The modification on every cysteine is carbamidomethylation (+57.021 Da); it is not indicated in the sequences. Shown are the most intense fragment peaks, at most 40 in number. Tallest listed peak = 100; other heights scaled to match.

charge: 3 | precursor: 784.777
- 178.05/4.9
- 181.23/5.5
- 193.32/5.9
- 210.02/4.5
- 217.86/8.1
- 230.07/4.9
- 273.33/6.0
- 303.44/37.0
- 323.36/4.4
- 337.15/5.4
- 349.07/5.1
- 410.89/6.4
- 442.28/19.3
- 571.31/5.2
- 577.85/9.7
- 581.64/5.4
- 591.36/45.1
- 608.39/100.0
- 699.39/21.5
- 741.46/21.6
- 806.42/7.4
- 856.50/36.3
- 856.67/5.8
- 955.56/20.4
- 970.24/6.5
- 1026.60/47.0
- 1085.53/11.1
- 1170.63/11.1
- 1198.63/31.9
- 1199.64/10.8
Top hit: VSVREPMQTGIKAVDSLVPIGR
ID confidence: high, 90%
Modified residues: none | Elemental formula: C102H178N30O31S | Theoretical neutral mass: 2351.2995 Da | Bond coverage: 8 of 21 | Protein match: ATP synthase subunit alpha (Dvir\GJ22050, B4LIV0) | Position in protein: 180-201 | Precursor neutral mass: 2351.309 Da
Fragment ions: y10 at 1026.60, y8 at 856.50, b11 at 1198.63, y7 at 741.46, b13²⁺ at 699.39, y9 at 955.56, b4 at 442.28, a11 at 1170.63, b10 at 1085.53, y11²⁺ at 577.85, b15²⁺ at 806.42, b5 at 571.31

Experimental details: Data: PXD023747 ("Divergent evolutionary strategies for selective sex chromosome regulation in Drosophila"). The sample was taken from Drosophila virilis. Experimental condition: treatment: FLAG pull-down of MSL2vir-FLAG; extract: anti-FLAG affinity purification, on-bead tryptic digest. Protease for the digest: trypsin. Which instrument and fragmentation? Q Exactive HF and HCD.